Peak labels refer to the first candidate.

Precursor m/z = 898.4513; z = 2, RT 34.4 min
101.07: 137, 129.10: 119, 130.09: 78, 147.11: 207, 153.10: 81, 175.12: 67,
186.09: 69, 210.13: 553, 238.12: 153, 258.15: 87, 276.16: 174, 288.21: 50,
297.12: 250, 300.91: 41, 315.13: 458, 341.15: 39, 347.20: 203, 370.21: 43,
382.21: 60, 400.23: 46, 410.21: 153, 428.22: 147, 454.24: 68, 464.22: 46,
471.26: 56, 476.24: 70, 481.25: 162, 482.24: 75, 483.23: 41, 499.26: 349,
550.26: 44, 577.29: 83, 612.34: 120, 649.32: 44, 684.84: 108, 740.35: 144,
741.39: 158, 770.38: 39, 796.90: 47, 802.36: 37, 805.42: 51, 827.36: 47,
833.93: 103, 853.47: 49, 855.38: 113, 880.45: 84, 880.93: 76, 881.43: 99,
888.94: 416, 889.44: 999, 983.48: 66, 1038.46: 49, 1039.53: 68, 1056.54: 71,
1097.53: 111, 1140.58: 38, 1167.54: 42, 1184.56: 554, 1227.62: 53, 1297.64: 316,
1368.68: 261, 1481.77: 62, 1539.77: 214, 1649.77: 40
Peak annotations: y1 +K (147.11) | y2 +E (276.16) | y3 +A (347.20) | y4 +E (476.24) | y5 +T (577.29) | y6 +Y (740.35) | y7 +D (855.38) | y8 +K (983.48) | y9 +N (1097.53) | y10 +S (1184.56) | y11 +I (1297.64) | y11^2 (649.32) | y12 +A (1368.68) | y12^2 (684.84) | y13 +L (1481.77) | y13^2 (741.39) | y14^2 +Q (805.42) | y15^2 +G (833.93) | b3 +EGQ (315.13) | b4 +L (428.22) | b5 +A (499.26) | b6 +I (612.34) | b9^2 +SNK (471.26) | b10 +D (1056.54) | y1-18 (129.10) | y1-17 (130.09) | y2-18 (258.15) | y10-17 (1167.54) | y14-17^2 (796.90) | b3-18 (297.12) | b4-18 (410.21) | b5-18 (481.25) | b5-17 (482.24) | b10-17 (1039.53) | a4 (400.23) | parent-18^2 (889.44) | internal-GQ (186.09) | internal-GQLA (370.21) | imm. Q (101.07)
Assignment: EGQLAISNKDYTEAEK
Probability correct: 99%
Not ruled out: none
PTMs: none
Elemental formula: C76H122N20O30
Calculated mass: 1794.8636 Da
Explained intensity: 72%
Bond coverage: 15 of 15
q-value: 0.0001
Order not shown by the fragments: none

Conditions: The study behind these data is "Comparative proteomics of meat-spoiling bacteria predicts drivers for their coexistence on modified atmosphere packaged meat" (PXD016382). The sample: material: bacterial cells; medium: meat simulation medium; time: exponential growth phase. Digestion of the proteins employed trypsin. Acquisition: HCD on Q Exactive HF-X.